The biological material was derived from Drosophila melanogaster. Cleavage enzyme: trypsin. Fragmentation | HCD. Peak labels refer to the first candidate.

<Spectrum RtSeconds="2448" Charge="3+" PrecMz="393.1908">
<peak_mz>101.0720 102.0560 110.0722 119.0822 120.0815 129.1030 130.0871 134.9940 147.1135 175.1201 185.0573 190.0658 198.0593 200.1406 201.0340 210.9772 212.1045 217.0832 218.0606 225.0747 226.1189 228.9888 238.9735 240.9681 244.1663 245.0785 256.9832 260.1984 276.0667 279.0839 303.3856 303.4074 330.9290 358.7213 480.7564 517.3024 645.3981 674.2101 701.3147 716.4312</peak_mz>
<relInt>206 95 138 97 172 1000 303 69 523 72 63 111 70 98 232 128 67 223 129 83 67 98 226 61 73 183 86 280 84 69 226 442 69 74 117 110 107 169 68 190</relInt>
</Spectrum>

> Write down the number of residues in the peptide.
Its length is 10 residues.

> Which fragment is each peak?
immonium Q 101.0720; immonium E 102.0560; y1-H2O 129.1030; y1-NH3 130.0871; y1 147.1135; a2 190.0658; b2 218.0606; y2 260.1984; y6++ 358.7213; y8++ 480.7564; y4 517.3024; y5 645.3981; y6 716.4312

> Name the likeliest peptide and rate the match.
GC[Carbamidomethyl]DEAKQELK
Probability correct: 99%
Other candidates: none

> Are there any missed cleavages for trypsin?
Yes: after K6 (1 in all).

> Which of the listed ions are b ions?
b2.